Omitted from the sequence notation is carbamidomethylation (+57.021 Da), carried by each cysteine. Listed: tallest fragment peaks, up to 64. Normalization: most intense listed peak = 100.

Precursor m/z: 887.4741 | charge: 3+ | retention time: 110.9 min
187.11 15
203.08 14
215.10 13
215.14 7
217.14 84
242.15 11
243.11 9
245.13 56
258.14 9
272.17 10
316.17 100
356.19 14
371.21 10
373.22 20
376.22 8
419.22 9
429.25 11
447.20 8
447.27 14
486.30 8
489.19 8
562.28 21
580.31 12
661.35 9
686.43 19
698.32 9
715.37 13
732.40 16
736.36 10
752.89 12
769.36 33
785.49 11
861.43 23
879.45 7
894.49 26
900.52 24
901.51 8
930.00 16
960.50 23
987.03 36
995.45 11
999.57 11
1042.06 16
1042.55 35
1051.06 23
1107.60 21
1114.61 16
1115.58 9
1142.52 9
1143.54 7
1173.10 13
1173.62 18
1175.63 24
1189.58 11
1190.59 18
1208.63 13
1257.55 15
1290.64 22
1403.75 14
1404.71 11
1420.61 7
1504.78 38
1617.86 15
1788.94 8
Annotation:
mz,ion
376.22,y3 +TQK
562.28,y5 +DA
661.35,y6 +V
732.40,y7 +A
861.43,y8 +E
960.50,y9 +V
1175.63,y11 +SK
1290.64,y12 +D
1403.75,y13 +L
1504.78,y14 +T
752.89,y14++
1617.86,y15 +I
894.49,y17++ +GL
930.00,y18++ +A
987.03,y19++ +N
1051.06,y20++ +Q
1107.60,y21++ +L
1173.10,y22++ +M
1208.63,y23++ +A
245.13,b2 +ML
316.17,b3 +A
447.20,b4 +M
258.14,y2-NH3
429.25,y4-H2O
715.37,y7-NH3
1042.06,y20-H2O++
1042.55,y20-NH3++
217.14,a2
419.22,a4
187.11,int. VD-CO
203.08,int. AM
215.10,int. VD
215.14,int. IT
242.15,int. LQ
243.11,int. QN
356.19,int. LQN
Best hit: MLAMLQNAGLITLDSKVEAVDATQK [99%]
Mods: none; Elemental formula: C114H198N30O38S2; Monoisotopic mass: 2659.3925 Da; Mass error: +3.0 ppm; Share of listed intensity explained: 69%; Bonds covered: 18 of 24; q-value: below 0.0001; Measured neutral mass: 2659.400 Da

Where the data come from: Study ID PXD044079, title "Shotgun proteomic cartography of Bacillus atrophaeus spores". The sample was taken from Bacillus atrophaeus ATCC 9372. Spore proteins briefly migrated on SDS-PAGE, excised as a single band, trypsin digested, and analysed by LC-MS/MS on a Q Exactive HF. Sample conditions: strain: ATCC 9372; material: spores; extract: SDS-PAGE single band, trypsin digest. Protein cleavage by trypsin. For these measurements the instrument was Q Exactive HF.